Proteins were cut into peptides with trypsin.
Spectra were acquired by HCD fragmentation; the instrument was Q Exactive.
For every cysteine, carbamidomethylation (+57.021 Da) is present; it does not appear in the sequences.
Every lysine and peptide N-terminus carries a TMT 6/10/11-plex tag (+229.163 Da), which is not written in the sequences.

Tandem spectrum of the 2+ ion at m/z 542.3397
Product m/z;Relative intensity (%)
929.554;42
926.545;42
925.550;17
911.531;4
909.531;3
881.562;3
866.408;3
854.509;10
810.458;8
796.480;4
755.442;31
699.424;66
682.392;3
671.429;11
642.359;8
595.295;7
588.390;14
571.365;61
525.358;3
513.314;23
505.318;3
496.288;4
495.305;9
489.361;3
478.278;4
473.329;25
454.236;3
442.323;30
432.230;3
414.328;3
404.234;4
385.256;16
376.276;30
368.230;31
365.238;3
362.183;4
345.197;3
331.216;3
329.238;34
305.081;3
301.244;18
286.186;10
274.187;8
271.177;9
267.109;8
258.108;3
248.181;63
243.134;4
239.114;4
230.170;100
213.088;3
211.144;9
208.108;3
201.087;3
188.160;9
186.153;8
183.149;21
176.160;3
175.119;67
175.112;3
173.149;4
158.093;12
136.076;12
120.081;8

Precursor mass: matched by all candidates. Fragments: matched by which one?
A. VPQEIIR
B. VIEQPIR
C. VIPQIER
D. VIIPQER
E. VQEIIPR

It is B, VIEQPIR.

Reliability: secure
Fragment ions:
y1: 175.12
y3: 385.26
y4: 513.31
y5: 642.36
y6: 755.44
b1: 329.24
b2: 442.32
b3: 571.37
b4: 699.42
b5: 796.48
y1-NH3: 158.09
y2-NH3: 271.18
y3-NH3: 368.23
y4-H2O: 495.31
y4-NH3: 496.29
b4-NH3: 682.39
a1: 301.24
a2: 414.33
a4: 671.43
int. PI-CO: 183.15
int. PI: 211.14
int. IE: 243.13
int. EQ: 258.11
whole tag: 230.17